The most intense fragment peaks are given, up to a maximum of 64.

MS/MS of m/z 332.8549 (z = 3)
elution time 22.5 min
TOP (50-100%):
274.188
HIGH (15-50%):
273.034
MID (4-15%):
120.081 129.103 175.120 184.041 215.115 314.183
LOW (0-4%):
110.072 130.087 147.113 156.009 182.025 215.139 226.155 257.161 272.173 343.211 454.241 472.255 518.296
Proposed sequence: KPTTPEAPR, 90%
Modifications: none; Mass error: +2.9 ppm; Matched intensity: 6%; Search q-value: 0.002; Neutral mass: 995.543 Da; Peptide ends: one end was not made by the enzyme; Residues the ladder does not order: K1-P2, T3-P5
What each peak is:
y1 175.120
y2 272.173
y3 343.211
y4 472.255
b2 226.155
y4-H2O 454.241

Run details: organism=Bombyx mori. Sample details: material: whole animal; time: pupa, day 3 post-pupation; stage: pupa. Protease: trypsin. Spectra were acquired by HCD fragmentation; the instrument was Orbitrap Exploris 480.